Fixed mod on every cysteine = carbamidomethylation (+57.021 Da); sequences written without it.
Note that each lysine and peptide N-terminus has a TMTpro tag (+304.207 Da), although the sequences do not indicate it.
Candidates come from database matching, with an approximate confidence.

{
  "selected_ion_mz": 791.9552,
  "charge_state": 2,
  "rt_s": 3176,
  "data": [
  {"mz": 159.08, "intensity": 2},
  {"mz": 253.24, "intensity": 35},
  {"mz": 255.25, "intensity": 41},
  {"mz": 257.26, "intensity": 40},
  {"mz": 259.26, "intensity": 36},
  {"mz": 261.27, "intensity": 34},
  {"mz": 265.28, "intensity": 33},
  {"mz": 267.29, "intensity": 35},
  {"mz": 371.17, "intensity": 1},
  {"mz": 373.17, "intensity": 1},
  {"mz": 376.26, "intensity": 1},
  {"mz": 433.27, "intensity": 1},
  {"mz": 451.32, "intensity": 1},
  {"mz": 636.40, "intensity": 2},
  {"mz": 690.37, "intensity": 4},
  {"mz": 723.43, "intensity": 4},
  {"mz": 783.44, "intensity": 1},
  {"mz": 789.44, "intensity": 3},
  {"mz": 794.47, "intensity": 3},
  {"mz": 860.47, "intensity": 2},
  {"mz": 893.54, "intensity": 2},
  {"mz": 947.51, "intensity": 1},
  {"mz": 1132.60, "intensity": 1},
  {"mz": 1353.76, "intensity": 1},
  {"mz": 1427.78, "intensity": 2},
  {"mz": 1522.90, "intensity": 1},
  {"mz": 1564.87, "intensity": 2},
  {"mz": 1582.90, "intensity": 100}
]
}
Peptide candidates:
  AGQEVASGQK [strong, 90%]
Mods: only the fixed ones
Chemical formula: C55[13C]14H117N15[15N]4O22
Calculated monoisotopic mass: 1581.8972 Da
Error: -0.8 ppm
Matched intensity: 32%
Backbone bonds with an ion: 7 of 9
Neutral mass: 1581.896 Da
What each peak is: 1582.90 = p+ | 690.37 = b4+ | 723.43 = y4+ | 789.44 = b5+ | 794.47 = y5+ | 860.47 = b6+ | 893.54 = y6+ | 636.40 = y3+ | 1132.60 = b9+ | 376.26 = b1+ | 947.51 = b7+ | 433.27 = b2+ | 783.44 = p-NH3++ | 451.32 = y1+

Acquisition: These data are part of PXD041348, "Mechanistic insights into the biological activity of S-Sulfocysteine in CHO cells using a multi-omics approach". The material is from Cricetulus griseus. The proteins underwent trypsin digestion. The peptides were measured on timsTOF Pro.